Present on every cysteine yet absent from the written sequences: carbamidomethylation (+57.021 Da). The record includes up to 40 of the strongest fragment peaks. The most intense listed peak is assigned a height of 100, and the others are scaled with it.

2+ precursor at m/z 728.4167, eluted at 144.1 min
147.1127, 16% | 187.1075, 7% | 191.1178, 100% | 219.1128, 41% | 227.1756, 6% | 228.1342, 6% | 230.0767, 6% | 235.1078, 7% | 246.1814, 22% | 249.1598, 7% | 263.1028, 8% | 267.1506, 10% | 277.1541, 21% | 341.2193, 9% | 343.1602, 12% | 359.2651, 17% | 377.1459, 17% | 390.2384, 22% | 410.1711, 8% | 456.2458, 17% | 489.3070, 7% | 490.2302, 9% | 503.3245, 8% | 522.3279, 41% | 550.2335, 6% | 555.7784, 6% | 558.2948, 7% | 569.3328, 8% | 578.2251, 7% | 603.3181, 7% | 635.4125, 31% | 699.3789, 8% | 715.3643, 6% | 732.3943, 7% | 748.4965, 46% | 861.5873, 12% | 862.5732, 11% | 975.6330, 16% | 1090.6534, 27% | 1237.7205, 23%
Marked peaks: 147.1127 is y1, 246.1814 is y2, 359.2651 is y3, 522.3279 is y4, 635.4125 is y5, 748.4965 is y6, 861.5873 is y7, 1090.6534 is y9, 1237.7205 is y10, 219.1128 is b2, 578.2251 is b5-NH3, 191.1178 is a2, 227.1756 is LL internal, 228.1342 is NL internal, 230.0767 is DN internal, 235.1078 is FD-CO internal, 249.1598 is IY-CO internal, 263.1028 is FD internal, 277.1541 is IY internal, 341.2193 is NLL internal, 343.1602 is DNL internal, 377.1459 is FDN internal, 390.2384 is LIY internal, 410.1711 is FFD internal, 456.2458 is DNLL internal, 489.3070 is IYLV internal, 490.2302 is FDNL internal, 503.3245 is LLIY internal
Best candidate: AFFDNLLIYLVK
Confidence in the match: very high, 99%
Mods: none; Calculated monoisotopic mass: 1454.8173 Da; Precursor mass error: +1.0 ppm; Matched intensity: 85%; Bond coverage: 9 of 11; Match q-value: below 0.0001; Measured neutral mass: 1454.819 Da; Residues the ladder does not order: A1-F2, D4-N5

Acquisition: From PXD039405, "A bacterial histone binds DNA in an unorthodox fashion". The sample: organism: Bdellovibrio bacteriovorus; material: cells; extract: whole cell extract; method: Q Exactive, HCD, 120 min gradient. The peptides result from digestion with trypsin. Tandem mass spectra were obtained by HCD.